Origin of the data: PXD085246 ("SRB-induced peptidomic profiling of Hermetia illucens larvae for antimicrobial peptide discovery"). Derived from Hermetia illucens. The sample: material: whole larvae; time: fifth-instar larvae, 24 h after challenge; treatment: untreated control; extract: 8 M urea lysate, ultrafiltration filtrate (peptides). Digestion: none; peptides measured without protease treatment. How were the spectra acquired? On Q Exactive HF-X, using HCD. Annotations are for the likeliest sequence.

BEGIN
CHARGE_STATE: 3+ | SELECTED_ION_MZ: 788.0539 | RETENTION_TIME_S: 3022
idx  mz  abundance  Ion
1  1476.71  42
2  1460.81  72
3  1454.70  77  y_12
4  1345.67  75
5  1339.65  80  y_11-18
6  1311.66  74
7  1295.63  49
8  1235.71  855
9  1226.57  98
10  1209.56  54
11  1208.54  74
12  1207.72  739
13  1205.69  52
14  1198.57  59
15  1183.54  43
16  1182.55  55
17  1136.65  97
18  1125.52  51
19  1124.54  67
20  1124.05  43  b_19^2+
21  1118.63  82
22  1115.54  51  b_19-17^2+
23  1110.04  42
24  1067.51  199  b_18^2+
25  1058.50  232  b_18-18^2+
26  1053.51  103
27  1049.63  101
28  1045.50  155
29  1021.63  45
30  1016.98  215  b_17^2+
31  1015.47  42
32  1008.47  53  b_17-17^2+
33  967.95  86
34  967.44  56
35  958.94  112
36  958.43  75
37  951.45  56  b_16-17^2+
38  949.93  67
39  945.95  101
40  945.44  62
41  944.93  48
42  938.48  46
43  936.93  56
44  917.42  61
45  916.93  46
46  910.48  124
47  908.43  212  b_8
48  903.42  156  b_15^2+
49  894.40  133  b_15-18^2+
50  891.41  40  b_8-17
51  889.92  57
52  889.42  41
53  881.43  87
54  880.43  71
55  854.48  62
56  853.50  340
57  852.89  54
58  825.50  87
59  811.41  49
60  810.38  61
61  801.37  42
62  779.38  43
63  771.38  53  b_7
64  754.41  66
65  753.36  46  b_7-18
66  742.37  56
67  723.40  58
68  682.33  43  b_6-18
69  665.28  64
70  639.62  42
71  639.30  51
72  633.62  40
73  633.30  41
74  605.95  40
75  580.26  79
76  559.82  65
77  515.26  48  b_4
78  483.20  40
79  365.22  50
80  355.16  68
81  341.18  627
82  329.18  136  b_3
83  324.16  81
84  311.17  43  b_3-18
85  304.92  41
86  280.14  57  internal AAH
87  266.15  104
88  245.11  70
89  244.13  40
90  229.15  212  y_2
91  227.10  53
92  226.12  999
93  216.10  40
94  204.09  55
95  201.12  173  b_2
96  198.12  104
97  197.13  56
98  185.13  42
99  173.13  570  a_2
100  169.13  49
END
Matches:
* SLQWNAAHPEEEREQINTLP (probable, 90%)
PTMs: none | Molecular formula: C102H156N30O35 | Monoisotopic mass: 2361.1349 Da | Mass error: +2.1 ppm | Cleavages seen: 9 of 19 | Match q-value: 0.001 | Taxon: Hermetia illucens | Observed mass: 2361.140 Da | Order not fixed by the main ion series: S1-L2, N5-A7, P9-Q15, I16-N17